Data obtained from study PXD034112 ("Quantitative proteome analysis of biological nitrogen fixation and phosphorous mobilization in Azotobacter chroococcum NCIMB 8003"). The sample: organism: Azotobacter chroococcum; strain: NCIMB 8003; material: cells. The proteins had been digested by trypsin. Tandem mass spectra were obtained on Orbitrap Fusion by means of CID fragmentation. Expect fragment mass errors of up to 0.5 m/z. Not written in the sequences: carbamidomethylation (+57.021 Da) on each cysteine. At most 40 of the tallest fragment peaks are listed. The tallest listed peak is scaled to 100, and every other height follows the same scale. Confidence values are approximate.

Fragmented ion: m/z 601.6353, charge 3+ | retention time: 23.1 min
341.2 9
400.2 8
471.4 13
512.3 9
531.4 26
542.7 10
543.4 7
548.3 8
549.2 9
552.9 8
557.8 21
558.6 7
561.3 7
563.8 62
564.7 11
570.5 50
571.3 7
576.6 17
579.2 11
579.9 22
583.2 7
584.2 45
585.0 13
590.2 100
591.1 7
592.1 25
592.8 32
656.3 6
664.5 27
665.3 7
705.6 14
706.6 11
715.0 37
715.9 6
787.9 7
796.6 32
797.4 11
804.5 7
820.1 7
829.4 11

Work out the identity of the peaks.
y5 = 512.3, y10++ = 542.7, y15+++ = 563.8, b5 = 590.2, b5 isotope = 591.1, y12++ = 664.5, y13++ = 715.0, y14++ = 796.6, b15++ = 829.4

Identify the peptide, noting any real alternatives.
  NPYTNETIETKGGNHK: 0.99

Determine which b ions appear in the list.
b5 and b15.

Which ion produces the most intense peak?
Assignment for m/z 590.2: b5, i.e. the first 5 residues (NPYTN), charge 1+.